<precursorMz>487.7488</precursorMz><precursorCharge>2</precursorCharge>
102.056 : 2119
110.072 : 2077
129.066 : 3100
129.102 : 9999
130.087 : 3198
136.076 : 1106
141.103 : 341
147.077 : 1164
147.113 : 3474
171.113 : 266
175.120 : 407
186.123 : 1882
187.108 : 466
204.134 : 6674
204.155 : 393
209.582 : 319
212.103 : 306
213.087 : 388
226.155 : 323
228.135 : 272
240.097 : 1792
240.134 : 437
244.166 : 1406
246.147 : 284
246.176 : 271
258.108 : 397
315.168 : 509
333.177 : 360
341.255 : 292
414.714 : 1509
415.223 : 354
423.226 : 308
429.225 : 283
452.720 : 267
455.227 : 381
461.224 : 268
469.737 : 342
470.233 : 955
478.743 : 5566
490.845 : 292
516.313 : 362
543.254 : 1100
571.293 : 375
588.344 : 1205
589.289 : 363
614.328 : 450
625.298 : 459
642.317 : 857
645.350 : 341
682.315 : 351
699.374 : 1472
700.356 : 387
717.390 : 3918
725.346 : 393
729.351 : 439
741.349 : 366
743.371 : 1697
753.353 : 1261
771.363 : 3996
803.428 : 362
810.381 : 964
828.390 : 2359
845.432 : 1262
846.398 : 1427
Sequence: [+42.0106]-SQERVEGK
ID confidence: 0.90
Error: +0.2 ppm | Intensity explained: 73% | Bond coverage: 7 of 7 | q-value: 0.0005 | Source protein: Argininosuccinate synthase (ASS1, P00966) | Position in protein: 341-348 | Precursor neutral mass: 973.483 Da | Order taken from the database: none
What each peak is:
102.056 : 2119 a1
110.072 : 2077 n/a
129.066 : 3100 n/a
129.102 : 9999 y1-H2O
130.087 : 3198 y1-NH3
136.076 : 1106 n/a
141.103 : 341 n/a
147.077 : 1164 n/a
147.113 : 3474 y1
171.113 : 266 n/a
175.120 : 407 n/a
186.123 : 1882 y2-H2O
187.108 : 466 y2-NH3
204.134 : 6674 y2
204.155 : 393 n/a
209.582 : 319 n/a
212.103 : 306 n/a
213.087 : 388 n/a
226.155 : 323 n/a
228.135 : 272 n/a
240.097 : 1792 b2-H2O
240.134 : 437 n/a
244.166 : 1406 n/a
246.147 : 284 n/a
246.176 : 271 n/a
258.108 : 397 b2
315.168 : 509 y3-H2O
333.177 : 360 y3
341.255 : 292 n/a
414.714 : 1509 y7-NH3++
415.223 : 354 y4-NH3
423.226 : 308 y7++
429.225 : 283 n/a
452.720 : 267 n/a
455.227 : 381 n/a
461.224 : 268 n/a
469.737 : 342 n/a
470.233 : 955 n/a
478.743 : 5566 precursor-H2O++
490.845 : 292 n/a
516.313 : 362 n/a
543.254 : 1100 b4
571.293 : 375 n/a
588.344 : 1205 y5
589.289 : 363 n/a
614.328 : 450 a5
625.298 : 459 b5-NH3
642.317 : 857 b5
645.350 : 341 n/a
682.315 : 351 n/a
699.374 : 1472 y6-H2O
700.356 : 387 y6-NH3
717.390 : 3918 y6
725.346 : 393 n/a
729.351 : 439 n/a
741.349 : 366 n/a
743.371 : 1697 a6
753.353 : 1261 b6-H2O
771.363 : 3996 b6
803.428 : 362 n/a
810.381 : 964 b7-H2O
828.390 : 2359 b7
845.432 : 1262 n/a
846.398 : 1427 n/a

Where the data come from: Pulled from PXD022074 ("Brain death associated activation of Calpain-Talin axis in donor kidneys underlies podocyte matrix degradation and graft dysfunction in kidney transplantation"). Organism(s): Homo sapiens. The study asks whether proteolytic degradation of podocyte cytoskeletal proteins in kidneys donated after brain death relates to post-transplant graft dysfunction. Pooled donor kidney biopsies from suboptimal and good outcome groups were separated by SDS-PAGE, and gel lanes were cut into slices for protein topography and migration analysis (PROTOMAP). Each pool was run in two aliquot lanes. Proteins were digested with trypsin. The mass spectrometer used for acquisition was Q Exactive HF.